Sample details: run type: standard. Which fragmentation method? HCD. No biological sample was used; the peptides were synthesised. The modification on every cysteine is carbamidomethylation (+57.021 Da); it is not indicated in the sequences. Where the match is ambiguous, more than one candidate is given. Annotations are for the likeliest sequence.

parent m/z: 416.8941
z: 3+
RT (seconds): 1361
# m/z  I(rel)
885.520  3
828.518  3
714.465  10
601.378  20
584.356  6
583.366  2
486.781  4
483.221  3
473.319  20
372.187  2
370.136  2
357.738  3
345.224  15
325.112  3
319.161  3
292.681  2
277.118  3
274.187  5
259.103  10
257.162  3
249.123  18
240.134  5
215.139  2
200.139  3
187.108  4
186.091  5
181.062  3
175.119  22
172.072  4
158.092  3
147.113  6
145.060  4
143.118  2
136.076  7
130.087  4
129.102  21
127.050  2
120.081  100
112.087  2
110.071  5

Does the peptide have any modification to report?
Negative.

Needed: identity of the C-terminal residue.
Arginine, R.

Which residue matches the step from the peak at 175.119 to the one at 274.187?
gap=99.068; residue=valine (V); residue mass=99.068

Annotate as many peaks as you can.
175.119 is y1; 274.187 is y2; 345.224 is y3; 473.319 is y4; 601.378 is y5; 714.465 is y6; 357.738 is y6^2+; 885.520 is y8; 486.781 is y9^2+; 277.118 is b2; 158.092 is y1-17; 257.162 is y2-17; 584.356 is y5-17; 292.681 is y5-17^2+; 249.123 is a2; 127.050 is internal-SG-18; 145.060 is internal-SG; 172.072 is internal-GN; 200.139 is internal-KA; 259.103 is internal-SGN; 372.187 is internal-SGNL; 112.087 is immonium R-17; 120.081 is immonium F

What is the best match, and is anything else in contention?
FESGNLQKAVR
Confidence in the match: 0.99
Other contenders: none